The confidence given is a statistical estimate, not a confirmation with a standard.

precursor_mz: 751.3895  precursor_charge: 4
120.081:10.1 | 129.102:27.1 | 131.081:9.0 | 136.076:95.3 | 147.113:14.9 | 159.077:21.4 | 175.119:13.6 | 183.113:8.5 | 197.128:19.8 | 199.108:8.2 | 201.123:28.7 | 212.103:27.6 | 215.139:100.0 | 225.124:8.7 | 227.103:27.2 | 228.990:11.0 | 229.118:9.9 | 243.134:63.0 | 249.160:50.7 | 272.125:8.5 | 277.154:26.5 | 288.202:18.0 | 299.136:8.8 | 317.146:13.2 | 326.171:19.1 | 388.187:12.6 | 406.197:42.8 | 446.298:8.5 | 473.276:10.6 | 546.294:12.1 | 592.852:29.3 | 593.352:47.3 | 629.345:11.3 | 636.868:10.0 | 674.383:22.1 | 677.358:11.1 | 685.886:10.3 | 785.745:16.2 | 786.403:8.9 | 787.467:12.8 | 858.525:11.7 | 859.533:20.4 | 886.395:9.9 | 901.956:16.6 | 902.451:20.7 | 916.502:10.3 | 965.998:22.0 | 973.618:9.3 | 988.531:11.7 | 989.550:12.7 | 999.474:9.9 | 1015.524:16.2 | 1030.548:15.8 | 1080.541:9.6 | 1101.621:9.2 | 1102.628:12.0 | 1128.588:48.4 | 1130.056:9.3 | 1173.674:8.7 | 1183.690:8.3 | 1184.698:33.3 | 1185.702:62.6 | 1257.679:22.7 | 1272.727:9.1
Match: EIYIEVPEVKW(+15.99)DDIGGLNEIKEELR
Match confidence: fair, 70%
Peak assignments: Imm-Y = 136.076; y1 = 175.119; internal VP = 197.128; internal PE-CO = 199.108; internal EV-CO = 201.123; a2 = 215.139; b2-H2O = 225.124; internal PE = 227.103; internal EV = 229.118; b2 = 243.134; internal IY-CO = 249.160; internal IY = 277.154; y2 = 288.202; internal EVP = 326.171; b3-H2O = 388.187; b3 = 406.197; y4 = 546.294; y11++ = 629.345; y5 = 674.383; y17+++ = 677.358; y12++ = 685.886; y20+++ = 785.745; y6 = 787.467; b15++ = 901.956; b15++ 13C = 902.451; y7 = 916.502; y16++ = 965.998; y17++ = 1015.524; y8 = 1030.548; y19++ = 1128.588; y11 = 1257.679

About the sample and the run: Cleavage enzyme: trypsin. MS/MS on Orbitrap Exploris 480, fragmentation by HCD.